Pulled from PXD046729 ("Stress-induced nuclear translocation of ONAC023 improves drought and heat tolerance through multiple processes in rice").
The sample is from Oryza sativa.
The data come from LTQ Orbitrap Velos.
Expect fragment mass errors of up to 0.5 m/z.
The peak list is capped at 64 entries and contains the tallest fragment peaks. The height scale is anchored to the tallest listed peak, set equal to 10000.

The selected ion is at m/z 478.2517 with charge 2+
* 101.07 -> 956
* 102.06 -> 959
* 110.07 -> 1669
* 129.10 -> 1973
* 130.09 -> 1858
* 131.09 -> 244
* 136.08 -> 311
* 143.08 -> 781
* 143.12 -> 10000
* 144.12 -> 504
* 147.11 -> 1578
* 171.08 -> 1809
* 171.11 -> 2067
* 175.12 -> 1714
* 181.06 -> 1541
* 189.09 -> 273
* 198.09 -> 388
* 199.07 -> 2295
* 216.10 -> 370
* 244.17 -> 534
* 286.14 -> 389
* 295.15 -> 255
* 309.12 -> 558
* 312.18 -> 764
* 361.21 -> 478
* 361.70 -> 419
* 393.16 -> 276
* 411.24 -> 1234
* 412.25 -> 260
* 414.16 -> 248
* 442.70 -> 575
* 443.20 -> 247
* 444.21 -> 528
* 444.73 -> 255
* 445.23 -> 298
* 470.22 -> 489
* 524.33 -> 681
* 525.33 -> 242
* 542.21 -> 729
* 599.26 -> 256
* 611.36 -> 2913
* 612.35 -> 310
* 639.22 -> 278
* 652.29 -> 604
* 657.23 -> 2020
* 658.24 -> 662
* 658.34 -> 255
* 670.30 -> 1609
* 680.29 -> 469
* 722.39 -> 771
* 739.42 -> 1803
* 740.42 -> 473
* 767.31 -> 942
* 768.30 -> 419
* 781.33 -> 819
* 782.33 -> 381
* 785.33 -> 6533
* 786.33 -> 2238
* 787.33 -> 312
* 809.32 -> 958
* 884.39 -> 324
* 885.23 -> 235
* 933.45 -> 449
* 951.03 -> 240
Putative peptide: (+42.01)-KKY(+79.97)VAPK (95%)
Modifications: acetylation on the N-terminus and phosphorylation on Y3
Elemental formula: C42H71N10O13P
Mass error: -5.4 ppm
Observed mass: 954.489 Da
Fragment assignments:
mz,ion
129.10,y1-H2O
143.12,a1
147.11,y1
171.11,b1
244.17,y2
393.16,y6++
414.16,y4
524.33,b3-H2O
525.33,b3-H2O isotope
542.21,b3
639.22,y5-H2O
657.23,y5
658.24,y5 isotope
767.31,y6-H2O
781.33,a6
785.33,y6
786.33,y6 isotope
809.32,b6